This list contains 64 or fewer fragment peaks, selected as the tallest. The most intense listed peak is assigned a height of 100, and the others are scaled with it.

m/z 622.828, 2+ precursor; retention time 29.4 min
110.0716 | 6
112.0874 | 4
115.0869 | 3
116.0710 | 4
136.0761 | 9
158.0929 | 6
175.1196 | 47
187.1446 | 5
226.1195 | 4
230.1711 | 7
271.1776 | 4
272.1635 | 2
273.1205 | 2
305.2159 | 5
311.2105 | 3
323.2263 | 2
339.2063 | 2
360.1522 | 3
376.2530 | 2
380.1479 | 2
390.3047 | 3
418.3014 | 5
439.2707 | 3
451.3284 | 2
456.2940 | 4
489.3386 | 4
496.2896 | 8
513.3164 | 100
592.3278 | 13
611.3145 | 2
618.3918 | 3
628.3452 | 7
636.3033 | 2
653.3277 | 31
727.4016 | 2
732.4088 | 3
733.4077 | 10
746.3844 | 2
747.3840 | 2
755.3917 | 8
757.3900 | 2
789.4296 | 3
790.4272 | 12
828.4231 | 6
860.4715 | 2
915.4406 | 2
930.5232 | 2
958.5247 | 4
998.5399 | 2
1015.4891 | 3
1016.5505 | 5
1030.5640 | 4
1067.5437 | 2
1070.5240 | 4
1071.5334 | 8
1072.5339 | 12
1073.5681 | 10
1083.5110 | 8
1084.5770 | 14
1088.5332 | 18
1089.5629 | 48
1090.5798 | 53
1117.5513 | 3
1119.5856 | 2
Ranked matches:
- (+304.21)-ATDYLSDR [0.98]
Calculated mass: 1243.6369 Da | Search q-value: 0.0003 | Source protein: GDP-D-glucose phosphorylase 1 (Gdpgp1, Q3TLS3) | Residues: 277-284 | Species: Mus musculus | Neutral mass: 1243.641 Da
Fragment matches:
110.0716 | 6 "none"
112.0874 | 4 "imm R-NH3"
115.0869 | 3 "none"
116.0710 | 4 "none"
136.0761 | 9 "imm Y"
158.0929 | 6 "y1-NH3"
175.1196 | 47 "y1"
187.1446 | 5 "none"
226.1195 | 4 "none"
230.1711 | 7 "none"
271.1776 | 4 "none"
272.1635 | 2 "none"
273.1205 | 2 "y2-NH3"
305.2159 | 5 "cleaved tag"
311.2105 | 3 "none"
323.2263 | 2 "none"
339.2063 | 2 "none"
360.1522 | 3 "y3-NH3"
376.2530 | 2 "b1"
380.1479 | 2 "internal TDY"
390.3047 | 3 "none"
418.3014 | 5 "none"
439.2707 | 3 "none"
451.3284 | 2 "none"
456.2940 | 4 "none"
489.3386 | 4 "none"
496.2896 | 8 "none"
513.3164 | 100 "none"
592.3278 | 13 "b3"
611.3145 | 2 "none"
618.3918 | 3 "none"
628.3452 | 7 "none"
636.3033 | 2 "y5-NH3"
653.3277 | 31 "y5"
727.4016 | 2 "a4"
732.4088 | 3 "none"
733.4077 | 10 "none"
746.3844 | 2 "none"
747.3840 | 2 "none"
755.3917 | 8 "b4"
757.3900 | 2 "none"
789.4296 | 3 "none"
790.4272 | 12 "none"
828.4231 | 6 "none"
860.4715 | 2 "none"
915.4406 | 2 "none"
930.5232 | 2 "none"
958.5247 | 4 "none"
998.5399 | 2 "none"
1015.4891 | 3 "none"
1016.5505 | 5 "none"
1030.5640 | 4 "none"
1067.5437 | 2 "none"
1070.5240 | 4 "none"
1071.5334 | 8 "none"
1072.5339 | 12 "none"
1073.5681 | 10 "none"
1083.5110 | 8 "none"
1084.5770 | 14 "none"
1088.5332 | 18 "none"
1089.5629 | 48 "none"
1090.5798 | 53 "none"
1117.5513 | 3 "none"
1119.5856 | 2 "none"
Probable second peptide in the scan: (+304.21)-LAEDGPAIR [z=2] - y4 456.2940, b2 489.3386, y5 513.3164, y6 628.3452, b4 733.4077, y7 757.3900, b5 790.4272, y8 828.4231, b7 958.5247

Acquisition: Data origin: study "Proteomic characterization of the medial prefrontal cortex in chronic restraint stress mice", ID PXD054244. Species of origin: Mus musculus. Sample conditions: material: medial prefrontal cortex. The enzyme used for digestion was trypsin. Which instrument? Orbitrap Fusion Lumos.